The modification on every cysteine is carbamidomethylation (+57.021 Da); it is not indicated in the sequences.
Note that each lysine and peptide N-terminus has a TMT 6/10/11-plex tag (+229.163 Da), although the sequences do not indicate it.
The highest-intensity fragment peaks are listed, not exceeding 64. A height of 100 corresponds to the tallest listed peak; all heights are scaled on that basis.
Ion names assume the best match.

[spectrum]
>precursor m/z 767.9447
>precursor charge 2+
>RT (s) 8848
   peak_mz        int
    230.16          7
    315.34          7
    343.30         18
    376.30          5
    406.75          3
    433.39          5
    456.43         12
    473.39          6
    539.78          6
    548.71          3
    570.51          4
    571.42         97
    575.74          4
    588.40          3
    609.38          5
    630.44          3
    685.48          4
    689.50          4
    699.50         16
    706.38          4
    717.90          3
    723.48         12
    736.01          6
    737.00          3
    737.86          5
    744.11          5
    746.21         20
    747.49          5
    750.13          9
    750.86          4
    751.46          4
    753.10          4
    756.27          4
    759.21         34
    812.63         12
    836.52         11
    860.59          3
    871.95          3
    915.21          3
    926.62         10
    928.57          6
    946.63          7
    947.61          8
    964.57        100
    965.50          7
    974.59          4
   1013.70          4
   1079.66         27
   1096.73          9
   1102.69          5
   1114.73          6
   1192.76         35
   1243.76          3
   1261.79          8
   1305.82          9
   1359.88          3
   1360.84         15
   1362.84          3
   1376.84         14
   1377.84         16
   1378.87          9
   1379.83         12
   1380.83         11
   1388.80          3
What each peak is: {"315.34": "a1", "343.30": "b1", "456.43": "b2", "571.42": "b3", "609.38": "y5", "699.50": "b4", "706.38": "y6-NH3", "723.48": "y6", "759.21": "prec-H2O++", "812.63": "b5", "836.52": "y7", "926.62": "b6", "946.63": "y8-H2O", "947.61": "y8-NH3", "964.57": "y8", "965.50": "y8 iso1", "1013.70": "b7", "1079.66": "y9", "1096.73": "b8-H2O", "1114.73": "b8", "1192.76": "y10", "1243.76": "b9-H2O", "1261.79": "b9", "1360.84": "b10"}
Ranked matches:
1. LLDQINSTFVR [99%]
Mods: only the fixed ones
Formula: C66[13C]4H116N17[15N]O20
Error: +2.0 ppm
Explained intensity: 67%
Backbone bonds with an ion: 10 of 10
Source protein: E3 ubiquitin-protein ligase UBR4 (UBR4, Q5T4S7)
Species: Homo sapiens
Precursor neutral mass: 1533.875 Da
Order not shown by the fragments: none

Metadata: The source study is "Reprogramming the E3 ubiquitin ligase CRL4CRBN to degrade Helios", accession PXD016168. The sample was taken from Homo sapiens. Sample details: run type: fraction series; strain: Jurkat; material: cells; health: T-cell acute lymphoblastic leukemia cell line; time: 4 hours; tmt channels: vehicle (DMSO) x3, ALV1 1 µM, ALV2 1 µM; fraction: 12. Cleavage enzyme: trypsin. Fragmentation was carried out by CID, with Orbitrap Fusion Lumos as the instrument. Fragment m/z values are accurate only to about 0.5.